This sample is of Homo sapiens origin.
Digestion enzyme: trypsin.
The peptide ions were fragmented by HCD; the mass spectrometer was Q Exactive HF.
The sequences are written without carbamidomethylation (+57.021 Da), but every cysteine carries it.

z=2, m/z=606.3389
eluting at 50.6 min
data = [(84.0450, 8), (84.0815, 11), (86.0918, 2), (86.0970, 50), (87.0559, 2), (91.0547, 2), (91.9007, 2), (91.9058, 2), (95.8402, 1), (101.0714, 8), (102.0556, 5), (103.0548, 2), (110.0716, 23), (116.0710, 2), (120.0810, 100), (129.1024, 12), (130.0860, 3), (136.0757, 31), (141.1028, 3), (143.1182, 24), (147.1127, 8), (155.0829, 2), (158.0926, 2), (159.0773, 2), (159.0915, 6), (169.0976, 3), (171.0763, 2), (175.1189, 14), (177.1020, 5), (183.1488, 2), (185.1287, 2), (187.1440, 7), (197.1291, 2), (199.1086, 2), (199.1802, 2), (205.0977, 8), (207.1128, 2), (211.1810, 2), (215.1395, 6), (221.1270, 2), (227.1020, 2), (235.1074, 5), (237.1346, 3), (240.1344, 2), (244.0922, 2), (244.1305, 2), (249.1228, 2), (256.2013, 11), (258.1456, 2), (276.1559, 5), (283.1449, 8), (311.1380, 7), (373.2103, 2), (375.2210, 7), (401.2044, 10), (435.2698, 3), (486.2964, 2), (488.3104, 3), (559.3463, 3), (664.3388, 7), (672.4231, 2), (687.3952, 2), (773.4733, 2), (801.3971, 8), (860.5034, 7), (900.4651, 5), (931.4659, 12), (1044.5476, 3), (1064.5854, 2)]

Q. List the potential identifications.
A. FGFSTLALVEK - 0.99

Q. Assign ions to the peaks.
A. 147.1127 is y1, 276.1559 is y2, 375.2210 is y3, 488.3104 is y4, 559.3463 is y5, 672.4231 is y6, 773.4733 is y7, 860.5034 is y8, 1064.5854 is y10, 205.0977 is b2, 129.1024 is y1-H2O, 130.0860 is y1-NH3, 258.1456 is y2-H2O, 177.1020 is a2, 185.1287 is internal LA, 187.1440 is internal TL-CO, 197.1291 is internal TL-H2O, 207.1128 is internal FS-CO, 215.1395 is internal TL, 235.1074 is internal FS, 373.2103 is internal STLA, 84.0450 is immonium E-H2O, 84.0815 is immonium K-NH3, 86.0970 is immonium L/I, 102.0556 is immonium E, 120.0810 is immonium F

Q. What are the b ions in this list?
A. b2.